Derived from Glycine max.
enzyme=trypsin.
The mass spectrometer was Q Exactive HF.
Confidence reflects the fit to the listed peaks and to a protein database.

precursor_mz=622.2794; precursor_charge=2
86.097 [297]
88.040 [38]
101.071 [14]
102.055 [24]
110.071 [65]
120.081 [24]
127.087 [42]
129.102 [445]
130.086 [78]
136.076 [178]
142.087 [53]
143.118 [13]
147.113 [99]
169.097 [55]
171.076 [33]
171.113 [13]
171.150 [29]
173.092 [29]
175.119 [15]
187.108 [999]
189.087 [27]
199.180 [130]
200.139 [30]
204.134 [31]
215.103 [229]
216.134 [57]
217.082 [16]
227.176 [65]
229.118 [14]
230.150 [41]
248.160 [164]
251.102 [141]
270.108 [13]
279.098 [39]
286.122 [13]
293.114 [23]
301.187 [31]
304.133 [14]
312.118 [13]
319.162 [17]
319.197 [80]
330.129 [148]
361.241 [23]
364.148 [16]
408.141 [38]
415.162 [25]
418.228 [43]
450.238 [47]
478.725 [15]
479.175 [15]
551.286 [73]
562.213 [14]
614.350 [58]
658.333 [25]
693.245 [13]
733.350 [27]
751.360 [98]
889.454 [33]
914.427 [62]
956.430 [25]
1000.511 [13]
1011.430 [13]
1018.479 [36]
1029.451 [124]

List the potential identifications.
1. DVDYEATMATK, probability 99%

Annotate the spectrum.
187.11 = a2, 129.10 = y1-H2O, 215.10 = b2, 136.08 = imm. Y, 248.16 = y2, 330.13 = b3, 251.10 = int(DY-CO), 1029.45 = y9, 147.11 = y1, 751.36 = y7, 319.20 = y3, 130.09 = y1-NH3, 551.29 = y5, 914.43 = y8, 450.24 = y4, 230.15 = y2-H2O, 279.10 = int(DY), 88.04 = a1, 408.14 = int(DYE), 301.19 = y3-H2O, 173.09 = int(AT), 733.35 = y7-H2O, 102.06 = imm. E, 293.11 = int(YE), 364.15 = int(YEA), 479.18 = int(DYEA), 304.13 = int(ATM), 312.12 = b3-H2O, 286.12 = int(ATM-H2O)